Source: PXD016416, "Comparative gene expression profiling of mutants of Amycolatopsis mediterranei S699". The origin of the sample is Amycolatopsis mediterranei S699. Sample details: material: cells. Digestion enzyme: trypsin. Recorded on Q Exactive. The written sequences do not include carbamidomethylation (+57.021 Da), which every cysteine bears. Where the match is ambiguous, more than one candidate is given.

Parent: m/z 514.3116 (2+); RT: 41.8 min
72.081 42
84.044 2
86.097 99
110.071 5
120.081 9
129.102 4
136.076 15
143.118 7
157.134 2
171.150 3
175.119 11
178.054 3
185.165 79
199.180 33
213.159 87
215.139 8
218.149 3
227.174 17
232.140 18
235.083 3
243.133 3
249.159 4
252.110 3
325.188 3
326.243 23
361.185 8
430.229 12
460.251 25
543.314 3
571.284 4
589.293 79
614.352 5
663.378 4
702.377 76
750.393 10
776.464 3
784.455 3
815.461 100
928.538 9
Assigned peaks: 72.08 is immonium V; 84.04 is immonium E-H2O; 86.10 is immonium L/I; 175.12 is y1; 185.17 is a2; 199.18 is int(LL-CO); 213.16 is b2; 227.17 is int(LL); 232.14 is y2; 326.24 is b3; 361.19 is y3; 460.25 is y4; 571.28 is y5-H2O; 589.29 is y5; 702.38 is y6; 815.46 is y7; 928.54 is y8
Potential peptides: {"VLLIEVEGR": "confident"}
Molecular formula: C46H82N12O14; Calculated monoisotopic mass: 1026.6073 Da; Precursor mass error: +1.3 ppm; Bond coverage: 8 of 8; Protein match: Anion-transporting ATPase (RAM_45410, A0A9R0P726); Precursor neutral mass: 1026.609 Da; Stretches of unproven order: none
Probably co-isolated: ELGLALPDAK (2+, m/z 513.79): 218.15 is y2; 243.13 is b2; 430.23 is y4; 543.31 is y5; 614.35 is y6; 784.46 is y8